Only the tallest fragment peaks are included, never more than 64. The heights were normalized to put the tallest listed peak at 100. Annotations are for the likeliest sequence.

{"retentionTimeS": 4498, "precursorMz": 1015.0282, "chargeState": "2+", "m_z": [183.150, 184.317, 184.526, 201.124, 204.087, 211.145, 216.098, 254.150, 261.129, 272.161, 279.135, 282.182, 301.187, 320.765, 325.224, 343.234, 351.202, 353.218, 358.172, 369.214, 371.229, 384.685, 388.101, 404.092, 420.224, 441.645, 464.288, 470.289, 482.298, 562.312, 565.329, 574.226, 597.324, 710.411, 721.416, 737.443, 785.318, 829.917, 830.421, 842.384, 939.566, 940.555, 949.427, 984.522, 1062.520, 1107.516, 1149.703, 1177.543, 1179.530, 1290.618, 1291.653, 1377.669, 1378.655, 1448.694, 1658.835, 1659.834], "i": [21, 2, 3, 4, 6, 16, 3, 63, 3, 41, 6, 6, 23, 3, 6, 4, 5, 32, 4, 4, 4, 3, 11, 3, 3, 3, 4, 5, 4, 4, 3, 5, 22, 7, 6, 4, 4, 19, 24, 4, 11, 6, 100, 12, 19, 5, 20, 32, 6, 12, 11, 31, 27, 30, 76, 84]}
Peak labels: 183.150 is int PI-CO, 201.124 is int TV, 211.145 is int PI, 254.150 is b3-H2O, 272.161 is b3, 282.182 is int PIA, 343.234 is a4, 353.218 is b4-H2O, 369.214 is int PIAS, 371.229 is b4, 482.298 is int PIASI, 597.324 is int PIASID, 721.416 is b8-H2O, 829.917 is y15^2, 830.421 is y15^2 M+1, 949.427 is y8, 1062.520 is y9, 1177.543 is y10, 1290.618 is y11, 1377.669 is y12, 1448.694 is y13, 1658.835 is y15, 1659.834 is y15 M+1
Likeliest peptide: GLTVPIASIDIPSGW(diox)DVEK (0.35)

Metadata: The sample was taken from Homo sapiens. Sample details: health: colorectal cancer. The digesting enzyme was trypsin. Run on Q Exactive, fragmented with HCD.